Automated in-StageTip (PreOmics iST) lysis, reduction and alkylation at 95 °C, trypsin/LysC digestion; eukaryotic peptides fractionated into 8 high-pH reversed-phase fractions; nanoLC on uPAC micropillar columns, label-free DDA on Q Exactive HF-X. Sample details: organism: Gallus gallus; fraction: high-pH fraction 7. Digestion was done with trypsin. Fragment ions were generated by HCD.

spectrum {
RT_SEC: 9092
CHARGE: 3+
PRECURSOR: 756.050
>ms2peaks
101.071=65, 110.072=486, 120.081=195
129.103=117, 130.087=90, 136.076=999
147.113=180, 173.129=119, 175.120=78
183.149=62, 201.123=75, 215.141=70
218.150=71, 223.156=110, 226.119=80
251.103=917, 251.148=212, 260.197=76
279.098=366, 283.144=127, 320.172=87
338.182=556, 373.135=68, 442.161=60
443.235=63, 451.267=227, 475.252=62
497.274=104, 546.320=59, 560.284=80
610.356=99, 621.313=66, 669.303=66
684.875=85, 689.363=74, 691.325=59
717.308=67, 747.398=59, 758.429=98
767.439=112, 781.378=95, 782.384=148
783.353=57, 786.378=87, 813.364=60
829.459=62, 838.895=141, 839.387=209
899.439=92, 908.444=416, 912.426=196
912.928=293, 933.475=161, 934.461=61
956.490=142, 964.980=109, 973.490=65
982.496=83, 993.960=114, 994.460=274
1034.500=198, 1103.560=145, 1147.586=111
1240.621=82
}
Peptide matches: {"SLHLPTFDAHLTELTDEQAK": "high, 99%"}
Monoisotopic mass: 2265.1277 Da
Neutral mass: 2265.128 Da
Order not shown by the fragments: S1-L2, P5-A9, T12-L14, T15-D16, E17-Q18
Assignments: 101.071 (immonium Q); 110.072 (immonium H); 120.081 (immonium F); 129.103 (y1-H2O); 130.087 (y1-NH3); 147.113 (y1); 173.129 (a2); 201.123 (b2); 218.150 (y2); 320.172 (b3-H2O); 338.182 (b3); 373.135 (int(DEQ)); 451.267 (b4); 475.252 (y4); 560.284 (b10 2+); 669.303 (int(PTFDAH)); 691.325 (y6); 899.439 (y16-H2O 2+); 908.444 (y16 2+); 964.980 (y17 2+); 982.496 (b9); 1034.500 (y9); 1147.586 (y10)